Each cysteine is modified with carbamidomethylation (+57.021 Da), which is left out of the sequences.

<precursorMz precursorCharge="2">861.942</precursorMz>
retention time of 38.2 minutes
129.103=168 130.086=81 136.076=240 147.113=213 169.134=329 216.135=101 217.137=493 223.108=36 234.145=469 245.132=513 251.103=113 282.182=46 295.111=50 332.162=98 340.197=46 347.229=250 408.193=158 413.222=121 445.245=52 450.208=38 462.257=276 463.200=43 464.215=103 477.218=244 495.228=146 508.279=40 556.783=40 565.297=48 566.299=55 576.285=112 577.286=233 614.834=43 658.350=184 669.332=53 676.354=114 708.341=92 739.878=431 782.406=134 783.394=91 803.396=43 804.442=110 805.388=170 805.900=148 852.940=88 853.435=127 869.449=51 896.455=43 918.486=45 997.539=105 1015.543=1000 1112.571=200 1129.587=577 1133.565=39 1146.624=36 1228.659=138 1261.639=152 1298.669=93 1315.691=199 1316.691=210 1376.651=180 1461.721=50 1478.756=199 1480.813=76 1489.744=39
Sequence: LMYSVNPNKVDDLSK (very high)
Calculated monoisotopic mass: 1721.8658 Da
Species: Homo sapiens
Precursor neutral mass: 1721.869 Da
Order taken from the database: L1-M2
Labelled peaks:
y(1)-H2O: 129.10
y(1)-NH3: 130.09
immonium Y: 136.08
y(1): 147.11
y(2)-H2O: 216.14
a(2): 217.14
internal YS-CO: 223.11
y(2): 234.15
b(2): 245.13
internal YS: 251.10
internal MY: 295.11
internal PNK: 340.20
y(3): 347.23
b(3): 408.19
y(4): 462.26
internal YSVN: 464.22
b(4)-H2O: 477.22
b(4): 495.23
y(9) 2+: 508.28
y(10)-NH3 2+: 556.78
y(10) 2+: 565.30
b(5)-H2O: 576.29
y(5): 577.29
y(11) 2+: 614.83
y(12) 2+: 658.35
y(6): 676.35
b(6): 708.34
y(13) 2+: 739.88
y(7): 804.44
b(7): 805.39
prec-H2O 2+: 852.94
prec-NH3 2+: 853.44
y(8): 918.49
y(9)-H2O: 997.54
y(9): 1015.54
y(10)-NH3: 1112.57
y(10): 1129.59
y(11): 1228.66
b(11): 1261.64
y(12)-NH3: 1298.67
y(12): 1315.69
y(12) iso1: 1316.69
b(12): 1376.65
y(13)-NH3: 1461.72
y(13): 1478.76
b(13): 1489.74

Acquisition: The sample material stems from Homo sapiens. Method used for fragmentation: HCD.